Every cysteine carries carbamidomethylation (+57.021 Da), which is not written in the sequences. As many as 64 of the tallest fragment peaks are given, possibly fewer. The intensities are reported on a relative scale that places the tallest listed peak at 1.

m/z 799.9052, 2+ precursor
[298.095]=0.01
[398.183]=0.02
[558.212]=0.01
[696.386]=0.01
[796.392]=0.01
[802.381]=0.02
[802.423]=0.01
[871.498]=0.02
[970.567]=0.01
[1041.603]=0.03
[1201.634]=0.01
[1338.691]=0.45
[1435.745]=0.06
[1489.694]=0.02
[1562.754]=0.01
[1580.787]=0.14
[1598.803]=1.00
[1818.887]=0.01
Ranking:
#1 YPHCAVNGLLVAER 90%
Chemical formula: C70H111N21O20S
Calculated monoisotopic mass: 1597.8035 Da
Precursor neutral mass: 1597.796 Da
Residues the ladder does not order: N7-R14
Fragment matches:
b(3): 398.18
b(4): 558.21
y(8): 871.50
y(9): 970.57
y(10): 1041.60
y(11): 1201.63
y(12): 1338.69
y(13): 1435.75
parent: 1598.80

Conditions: The sample is from Mus musculus. Conditions of this sample: treatment: proximity-dependent biotinylation of Lima1 interactors; extract: anti-biotin antibody enrichment of biotinylated peptides. Proteolytic enzyme: trypsin. Instrument used: timsTOF Pro. Fragments with a clear isotope pattern were recalculated as singly charged ions.